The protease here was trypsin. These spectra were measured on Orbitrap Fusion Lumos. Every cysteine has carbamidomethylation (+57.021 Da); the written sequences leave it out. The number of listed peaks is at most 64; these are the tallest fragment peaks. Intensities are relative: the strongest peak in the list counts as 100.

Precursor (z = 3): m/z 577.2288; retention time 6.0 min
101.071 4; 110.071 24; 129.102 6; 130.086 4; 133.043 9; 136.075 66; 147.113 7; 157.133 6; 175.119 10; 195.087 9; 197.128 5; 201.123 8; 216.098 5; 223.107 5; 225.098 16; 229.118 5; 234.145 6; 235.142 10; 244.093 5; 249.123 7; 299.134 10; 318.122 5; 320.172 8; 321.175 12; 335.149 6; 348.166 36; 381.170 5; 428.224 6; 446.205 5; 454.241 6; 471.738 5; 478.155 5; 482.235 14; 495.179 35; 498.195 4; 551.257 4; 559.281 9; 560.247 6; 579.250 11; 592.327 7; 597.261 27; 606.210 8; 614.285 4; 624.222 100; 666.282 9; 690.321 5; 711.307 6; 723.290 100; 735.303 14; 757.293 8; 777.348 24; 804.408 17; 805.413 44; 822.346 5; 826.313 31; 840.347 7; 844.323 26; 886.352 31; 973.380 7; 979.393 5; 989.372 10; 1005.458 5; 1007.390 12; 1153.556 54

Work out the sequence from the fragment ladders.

For precursor m/z 577.2288 and charge 3+: neutral mass 1728.665 Da.

y series, read from the C-terminus, beginning at water plus a proton (19.018):
y1 175.119: +156.101 = R
y2 335.149: +160.030 = C(+57.02)
y3 495.179: +160.030 = C(+57.02)
y4 624.222: +129.043 = E
y5 723.290: +99.068 = V
y6 886.352: +163.062 = Y
y7 973.380: +87.028 = S
From the final y ion to the full peptide (MH+): 756.29 = a stretch that the mass alone does not identify

b fragments, read from the N-terminus, starting with one proton (1.007):
b2 225.098: +224.091 = a gap (could be H + S, in either order)
b ion 482.235: +257.137 = a gap (could be E + K, or R + T, in either order)
b ion 597.261: +115.026 = D
b ion 757.293: +160.032 = C(+57.02)
b ion 844.323: +87.030 = S
b ion 1007.390: +163.067 = Y

Result: <224.091><257.137>DCSYVECCR, incomplete where a mass is shown.

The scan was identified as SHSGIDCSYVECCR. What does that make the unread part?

224.091: SH, 224.091 by calculation
257.137: SGI, 257.138 by calculation
Whole peptide: calculated 1728.665 Da, measured 1728.665.

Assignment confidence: 99%
Matched peaks: 110.07 is imm H, 133.04 is imm C(cam), 136.08 is imm Y, 175.12 is y1+, 201.12 is int. ID-CO, 225.10 is b2+, 229.12 is int. ID, 299.13 is b6++, 318.12 is y2-NH3+, 335.15 is y2+, 454.24 is a5+, 478.16 is y3-NH3+, 482.24 is b5+, 495.18 is y3+, 579.25 is b6-H2O+, 597.26 is b6+, 606.21 is y4-H2O+, 624.22 is y4+, 723.29 is y5+, 757.29 is b7+, 826.31 is b8-H2O+, 844.32 is b8+, 886.35 is y6+, 973.38 is y7+, 979.39 is a9+, 989.37 is b9-H2O+, 1007.39 is b9+